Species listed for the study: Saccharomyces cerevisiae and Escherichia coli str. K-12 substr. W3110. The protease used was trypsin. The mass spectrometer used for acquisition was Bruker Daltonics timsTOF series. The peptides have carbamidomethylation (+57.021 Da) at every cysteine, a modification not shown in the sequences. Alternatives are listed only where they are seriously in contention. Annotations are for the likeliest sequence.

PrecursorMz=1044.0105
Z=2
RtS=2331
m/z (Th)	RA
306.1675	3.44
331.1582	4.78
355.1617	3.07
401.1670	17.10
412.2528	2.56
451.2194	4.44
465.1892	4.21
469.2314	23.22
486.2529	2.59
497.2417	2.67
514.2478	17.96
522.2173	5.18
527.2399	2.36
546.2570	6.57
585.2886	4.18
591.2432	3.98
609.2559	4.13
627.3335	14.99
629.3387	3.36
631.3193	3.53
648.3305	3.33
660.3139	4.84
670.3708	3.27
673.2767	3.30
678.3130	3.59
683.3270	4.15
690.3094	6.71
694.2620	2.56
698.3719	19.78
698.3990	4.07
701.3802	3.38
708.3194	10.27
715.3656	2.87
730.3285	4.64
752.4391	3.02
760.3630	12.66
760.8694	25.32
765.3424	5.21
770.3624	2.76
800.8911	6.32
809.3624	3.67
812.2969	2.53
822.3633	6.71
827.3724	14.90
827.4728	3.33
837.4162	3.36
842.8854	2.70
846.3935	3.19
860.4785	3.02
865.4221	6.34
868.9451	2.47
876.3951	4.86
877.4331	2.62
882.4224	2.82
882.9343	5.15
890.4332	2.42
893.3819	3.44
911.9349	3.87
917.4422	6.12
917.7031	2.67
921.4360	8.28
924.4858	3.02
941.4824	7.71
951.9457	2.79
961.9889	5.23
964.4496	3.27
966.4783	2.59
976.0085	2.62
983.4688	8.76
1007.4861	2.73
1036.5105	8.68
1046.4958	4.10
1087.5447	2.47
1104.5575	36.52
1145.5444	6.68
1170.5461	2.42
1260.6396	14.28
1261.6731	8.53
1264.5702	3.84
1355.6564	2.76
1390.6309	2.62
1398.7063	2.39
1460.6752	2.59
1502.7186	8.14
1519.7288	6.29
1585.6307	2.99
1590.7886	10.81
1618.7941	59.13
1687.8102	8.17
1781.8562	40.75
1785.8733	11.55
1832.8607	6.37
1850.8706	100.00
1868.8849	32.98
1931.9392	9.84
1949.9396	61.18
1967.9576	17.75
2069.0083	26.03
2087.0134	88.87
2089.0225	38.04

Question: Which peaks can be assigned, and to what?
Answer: 306.17 (y3) | 401.17 (b4) | 451.22 (y4-H2O) | 469.23 (y4) | 486.25 (a5) | 514.25 (b5) | 627.33 (b6) | 683.33 (y6) | 698.37 (b7) | 760.36 (b15++) | 770.36 (y7) | 800.89 (b16-H2O++) | 809.36 (y8-H2O) | 827.37 (y8) | 882.42 (b17-H2O++) | 882.93 (b17-NH3++) | 941.48 (b9) | 983.47 (y10) | 1087.54 (b10-NH3) | 1104.56 (b10) | 1260.64 (b12) | 1460.68 (y14) | 1502.72 (b15-NH3) | 1519.73 (b15) | 1618.79 (b16) | 1781.86 (b17) | 1850.87 (b18-H2O) | 1868.88 (b18) | 1949.94 (b19-H2O) | 1967.96 (b19) | 2087.01 (parent)

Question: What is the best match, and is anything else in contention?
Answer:
  EAAEILAKDYGVGSDVYSVT 95%